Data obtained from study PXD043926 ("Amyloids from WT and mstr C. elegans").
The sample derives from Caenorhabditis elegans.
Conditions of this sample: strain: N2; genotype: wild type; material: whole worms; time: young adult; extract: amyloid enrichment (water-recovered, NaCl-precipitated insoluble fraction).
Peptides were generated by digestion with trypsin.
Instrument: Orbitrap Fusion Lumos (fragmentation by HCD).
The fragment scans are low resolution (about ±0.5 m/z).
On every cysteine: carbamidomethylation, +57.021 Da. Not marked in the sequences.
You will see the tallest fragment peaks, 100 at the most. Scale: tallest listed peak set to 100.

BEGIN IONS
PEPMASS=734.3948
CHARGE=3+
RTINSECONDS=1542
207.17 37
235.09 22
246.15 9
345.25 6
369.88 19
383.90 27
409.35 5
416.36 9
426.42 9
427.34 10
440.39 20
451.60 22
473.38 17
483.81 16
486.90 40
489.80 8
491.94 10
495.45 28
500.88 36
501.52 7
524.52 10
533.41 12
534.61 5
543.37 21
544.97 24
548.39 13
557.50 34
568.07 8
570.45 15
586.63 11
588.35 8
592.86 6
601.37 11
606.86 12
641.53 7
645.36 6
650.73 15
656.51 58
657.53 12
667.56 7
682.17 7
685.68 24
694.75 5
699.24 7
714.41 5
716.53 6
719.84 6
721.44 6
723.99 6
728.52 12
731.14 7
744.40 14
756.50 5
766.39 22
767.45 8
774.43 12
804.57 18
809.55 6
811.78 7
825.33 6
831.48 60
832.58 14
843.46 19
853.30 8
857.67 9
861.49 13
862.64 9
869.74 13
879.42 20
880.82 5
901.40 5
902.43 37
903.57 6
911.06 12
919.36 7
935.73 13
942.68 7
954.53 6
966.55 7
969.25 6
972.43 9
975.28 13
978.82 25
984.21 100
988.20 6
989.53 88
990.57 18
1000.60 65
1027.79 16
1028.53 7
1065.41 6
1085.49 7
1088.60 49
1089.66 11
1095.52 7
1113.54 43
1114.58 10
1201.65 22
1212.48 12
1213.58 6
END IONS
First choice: FSPSNRDPVIVSAGWDKVVK
How sure: 0.99
Calculated mass: 2200.1641 Da; Precursor mass error: -0.7 ppm; Matched intensity: 60%; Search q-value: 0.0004; From protein: Small ribosomal subunit protein RACK1 (rack-1, Q21215); Taxon: Caenorhabditis elegans; Measured neutral mass: 2200.163 Da
What each peak is: a2 207.17 | b2 235.09 | y2 246.15 | y3 345.25 | y7²⁺ 416.36 | y4 473.38 | y9²⁺ 495.45 | b9²⁺ 500.88 | y10²⁺ 544.97 | b10-H2O²⁺ 548.39 | b10²⁺ 557.50 | y5 588.35 | y11²⁺ 601.37 | b11²⁺ 606.86 | y18³⁺ 656.51 | b14²⁺ 714.41 | precursor-H2O³⁺ 728.52 | y6-H2O 756.50 | y6 774.43 | y7 831.48 | y7+i 832.58 | b8 901.40 | y8 902.43 | y8+i 903.57 | y17²⁺ 935.73 | a9 or y9-NH3 972.43 | b18²⁺ 978.82 | y18²⁺ 984.21 | y9 989.53 | y9+i 990.57 | b9 1000.60 | y19²⁺ or b19²⁺ 1027.79 | y10 1088.60 | y10+i 1089.66 | b10-H2O 1095.52 | b10 1113.54 | b10+i 1114.58 | y11 1201.65 | b11 1212.48 | b11+i 1213.58